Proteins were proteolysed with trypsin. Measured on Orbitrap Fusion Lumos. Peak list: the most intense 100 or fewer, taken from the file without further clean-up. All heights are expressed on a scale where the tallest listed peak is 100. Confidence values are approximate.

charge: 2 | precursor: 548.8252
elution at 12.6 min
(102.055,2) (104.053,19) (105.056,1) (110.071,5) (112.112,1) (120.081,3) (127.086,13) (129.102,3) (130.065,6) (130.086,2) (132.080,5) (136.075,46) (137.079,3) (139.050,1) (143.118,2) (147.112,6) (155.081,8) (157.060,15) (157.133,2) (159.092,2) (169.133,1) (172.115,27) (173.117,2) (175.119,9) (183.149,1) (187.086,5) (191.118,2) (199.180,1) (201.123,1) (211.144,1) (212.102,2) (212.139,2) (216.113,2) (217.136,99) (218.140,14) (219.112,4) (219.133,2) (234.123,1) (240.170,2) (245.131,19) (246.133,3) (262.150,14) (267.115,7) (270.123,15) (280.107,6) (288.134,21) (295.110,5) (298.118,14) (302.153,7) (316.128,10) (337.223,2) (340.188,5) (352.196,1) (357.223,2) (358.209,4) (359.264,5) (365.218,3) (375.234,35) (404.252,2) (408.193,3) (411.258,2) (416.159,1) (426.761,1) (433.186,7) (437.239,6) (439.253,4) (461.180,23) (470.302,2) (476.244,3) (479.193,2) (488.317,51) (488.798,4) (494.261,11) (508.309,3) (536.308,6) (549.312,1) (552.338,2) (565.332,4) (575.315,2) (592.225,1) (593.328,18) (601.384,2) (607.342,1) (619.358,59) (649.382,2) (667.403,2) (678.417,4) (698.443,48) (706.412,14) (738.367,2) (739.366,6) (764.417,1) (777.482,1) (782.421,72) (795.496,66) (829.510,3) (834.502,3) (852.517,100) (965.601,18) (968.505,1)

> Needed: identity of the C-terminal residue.
Lysine (K)

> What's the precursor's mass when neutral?
1095.636 Da, which is the difference m/z − 1.00728 multiplied by 2.

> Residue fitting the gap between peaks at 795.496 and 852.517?
The match is glycine (G): gap 57.021, residue mass 57.021.

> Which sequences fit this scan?
MLGPPLEVLK
ID confidence: confident, 99%
Competing matches: none

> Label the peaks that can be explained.
y1: 147.112
y3: 359.264
y6: 698.443
y7: 795.496
y8: 852.517
y8^2: 426.761
y9: 965.601
b2: 245.131
b3: 302.153
y1-18: 129.102
y1-17: 130.086
y7-18: 777.482
y8-18: 834.502
a2: 217.136
int. GP-28: 127.086
int. GP: 155.081
int. PL-28: 183.149
int. PL: 211.144
int. PLE: 340.188
int. LGPP: 365.218
int. PPLE: 437.239
int. PLEV: 439.253
int. PPLEV: 536.308
int. PLEVL: 552.338
imm E: 102.055
imm M: 104.053
imm M 13C: 105.056
a2 13C: 218.140
b2 13C: 246.133

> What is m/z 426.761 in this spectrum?
Peak at m/z 426.761, assigned y8^2: the last 8 residues (GPPLEVLK), charge 2+.

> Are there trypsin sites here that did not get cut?
Zero.